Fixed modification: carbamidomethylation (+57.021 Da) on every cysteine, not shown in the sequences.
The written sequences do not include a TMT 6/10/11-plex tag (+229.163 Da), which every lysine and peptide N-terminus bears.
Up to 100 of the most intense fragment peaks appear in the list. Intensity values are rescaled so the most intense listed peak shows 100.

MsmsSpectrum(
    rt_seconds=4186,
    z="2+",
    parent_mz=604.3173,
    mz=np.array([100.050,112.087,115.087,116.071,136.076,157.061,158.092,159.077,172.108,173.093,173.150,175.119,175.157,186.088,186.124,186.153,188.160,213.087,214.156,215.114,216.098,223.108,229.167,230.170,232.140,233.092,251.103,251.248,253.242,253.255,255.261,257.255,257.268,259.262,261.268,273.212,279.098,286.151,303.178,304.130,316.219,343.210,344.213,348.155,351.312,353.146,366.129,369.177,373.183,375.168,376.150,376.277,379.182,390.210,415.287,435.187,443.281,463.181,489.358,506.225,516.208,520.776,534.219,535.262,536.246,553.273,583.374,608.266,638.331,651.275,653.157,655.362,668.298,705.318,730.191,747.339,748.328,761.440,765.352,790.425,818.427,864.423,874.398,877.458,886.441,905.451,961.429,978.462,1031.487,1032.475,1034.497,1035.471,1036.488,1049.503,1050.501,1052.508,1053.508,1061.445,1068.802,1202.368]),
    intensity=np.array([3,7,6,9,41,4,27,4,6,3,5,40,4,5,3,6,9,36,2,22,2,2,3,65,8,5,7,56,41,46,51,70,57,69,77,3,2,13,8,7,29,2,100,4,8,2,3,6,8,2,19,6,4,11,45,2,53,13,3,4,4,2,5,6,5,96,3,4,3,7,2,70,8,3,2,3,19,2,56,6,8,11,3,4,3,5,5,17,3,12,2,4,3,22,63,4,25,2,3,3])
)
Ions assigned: 175.119 = y1+ | 232.140 = y2+ | 303.178 = y3+ | 390.210 = y4+ | 553.273 = y5+ | 668.298 = y6+ | 765.352 = y7+ | 864.423 = y8+ | 344.213 = b1+ | 443.281 = b2+ | 655.362 = b4+ | 818.427 = b5+ | 905.451 = b6+ | 158.092 = y1-NH3+ | 215.114 = y2-NH3+ | 286.151 = y3-NH3+ | 373.183 = y4-NH3+ | 535.262 = y5-H2O+ | 536.246 = y5-NH3+ | 651.275 = y6-NH3+ | 747.339 = y7-H2O+ | 748.328 = y7-NH3+ | 638.331 = b4-NH3+ | 316.219 = a1+ | 415.287 = a2+ | 790.425 = a5+ | 877.458 = a6+ | 159.077 = internal-SA | 213.087 = internal-PD | 216.098 = internal-SAG | 223.108 = internal-YS-CO | 233.092 = internal-YS-H2O | 251.103 = internal-YS | 279.098 = internal-DY | 366.129 = internal-DYS | 376.150 = internal-PDY | 463.181 = internal-PDYS | 534.219 = internal-PDYSA | 112.087 = immonium R-NH3 | 136.076 = immonium Y | 230.170 = intact tag
Call: NVPDYSAGR
Match confidence: secure
Bonds covered: 8 of 8 | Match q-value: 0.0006 | Species: Mytilus galloprovincialis | Residues whose order the peaks leave open: none

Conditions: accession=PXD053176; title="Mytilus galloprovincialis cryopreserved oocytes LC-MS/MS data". The sample was obtained from Mytilus galloprovincialis. Sample conditions: material: oocytes; multiplexed conditions: seawater control, DMSO 1.5 M, ethylene glycol 1.5 M, each cryoprotectant with flash freezing or monitored slow freezing; fraction: 2. The protease here was trypsin. Instrument | LTQ Orbitrap Elite.